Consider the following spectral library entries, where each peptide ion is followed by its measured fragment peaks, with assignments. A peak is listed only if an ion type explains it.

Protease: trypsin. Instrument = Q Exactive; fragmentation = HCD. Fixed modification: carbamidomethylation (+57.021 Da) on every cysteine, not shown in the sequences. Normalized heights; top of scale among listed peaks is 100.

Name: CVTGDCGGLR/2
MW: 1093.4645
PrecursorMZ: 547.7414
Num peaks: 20
86.097 2 imm. L/I
133.044 15 a1
158.094 1 y1-NH3
159.078 2 internal TG
175.120 6 y1
201.124 2 internal VT
232.112 100 a2
260.108 18 b2
343.146 1 b3-H2O
361.154 5 b3
402.248 5 y4
418.191 1 y8^2
538.735 2 precursor-H2O^2
562.280 16 y5
677.307 5 y6
734.326 15 y7
817.365 2 y8-H2O
818.350 2 y8-NH3
835.375 51 y8
934.444 2 y9
Probability correct: 99%

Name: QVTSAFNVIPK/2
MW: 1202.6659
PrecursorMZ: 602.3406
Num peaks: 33
84.044 11 imm. Q-NH3
84.081 14 imm. K-NH3
86.096 41 imm. L/I
101.071 10 a1
120.081 12 imm. F
129.102 19 y1-H2O
130.086 11 y1-NH3
147.113 25 y1
173.129 29 internal VT-CO
183.113 38 internal VT-H2O
200.139 50 a2
201.123 17 internal VT
210.123 8 b2-H2O
211.107 12 b2-NH3
214.118 7 internal NV
226.155 14 y2-H2O
228.133 13 b2
244.166 100 y2
262.118 9 internal FN
312.155 11 b3-NH3
357.248 10 y3
361.186 10 internal FNV
432.222 6 internal AFNV
470.223 6 b5-NH3
593.331 8 precursor-H2O^2
593.835 9 precursor-H2O^2 13C
717.427 13 y6
730.349 14 b7-H2O
788.464 10 y7
829.419 19 b8-H2O
875.496 10 y8
942.496 9 b9-H2O
976.546 13 y9
Probability correct: 99%

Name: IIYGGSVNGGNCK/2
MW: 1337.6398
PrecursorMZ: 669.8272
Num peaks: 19
129.103 14 y1-H2O
136.076 52 imm. Y
147.113 6 y1
193.097 5 internal YG-CO
199.181 100 a2
221.093 4 internal YG
227.176 47 b2
278.113 5 internal YGG
307.145 5 y2
421.188 5 y3
478.208 5 y4
535.230 16 y5
556.745 7 y11^2
649.276 26 y6
748.339 6 y7
835.381 6 y8
892.387 14 y9
949.422 33 y10
1112.484 39 y11
Probability correct: 99%

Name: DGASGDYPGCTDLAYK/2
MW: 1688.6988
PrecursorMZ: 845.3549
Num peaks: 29
129.102 3 y1-H2O
136.075 13 imm. Y
145.060 5 a2
147.113 6 y1
173.056 23 b2
216.098 7 a3
244.093 22 b3
260.088 19 internal SGD
310.175 11 y2
313.115 11 b4-H2O
315.111 5 internal PGC
331.124 13 b4
336.120 6 internal GDY
370.134 9 b5-H2O
381.213 10 y3
388.148 7 b5
423.149 5 internal SGDY
485.161 10 b6-H2O
494.297 13 y4
503.173 11 b6
512.742 8 y9^2
513.245 9 y9^2 13C
531.188 10 internal PGCTD
594.277 5 y10^2
666.237 7 b7
715.309 8 y13-NH3^2
927.430 13 y8
1024.476 100 y9
1187.546 18 y10
Probability correct: 99%

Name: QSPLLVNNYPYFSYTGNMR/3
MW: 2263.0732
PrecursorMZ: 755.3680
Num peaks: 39
158.093 5 y1-NH3
175.120 10 y1
198.088 7 b2-H2O
211.145 8 internal PL
213.161 6 internal LV
216.099 9 b2
229.095 15 internal NN
233.129 28 internal YP-CO
261.124 22 internal YP
296.125 9 b3-NH3
324.227 11 internal PLL
392.157 10 internal NNY
408.226 7 b4-H2O
409.208 18 b4-NH3
423.299 7 internal PLLV
426.235 7 b4
477.224 21 y4
521.306 10 b5-H2O
522.297 14 b5-NH3
537.344 6 internal PLLVN
539.324 11 b5
578.273 32 y5
618.282 8 y10^2
620.378 12 b6-H2O
638.392 15 b6
651.386 5 internal PLLVNN
741.336 31 y6
752.426 6 b7
828.367 57 y7
848.463 9 b8-H2O
849.455 11 b8-NH3
866.474 13 b8
975.439 58 y8
1012.516 11 b9-NH3
1029.537 5 b9
1030.533 6 b9 13C
1138.502 24 y9
1218.537 6 y10-NH3
1235.555 100 y10
Probability correct: 99%

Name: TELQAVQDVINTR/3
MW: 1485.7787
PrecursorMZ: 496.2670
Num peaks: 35
158.093 4 y1-NH3
175.119 20 y1
200.103 7 internal QA
203.103 23 a2
216.099 6 internal NT
228.135 8 internal VQ
231.098 41 b2
242.151 21 internal LQ
244.093 21 internal QD
259.141 7 y2-NH3
276.168 9 y2
299.172 8 internal QAV
313.188 13 internal LQA
326.172 5 b3-H2O
343.162 6 internal VQD
344.184 13 b3
353.183 6 internal ELQ-H2O
371.194 6 internal ELQ
373.185 13 y3-NH3
390.210 50 y3
414.226 15 y7-H2O^2
472.242 18 b4
486.268 6 y4-NH3
503.295 100 y4
515.283 4 a5
525.271 16 b5-H2O
543.278 36 b5
602.364 45 y5
624.335 6 b6-H2O
642.347 9 b6
717.391 68 y6
827.442 6 y7-H2O
828.426 18 y7-NH3
845.451 35 y7
1015.563 6 y9
Probability correct: 99%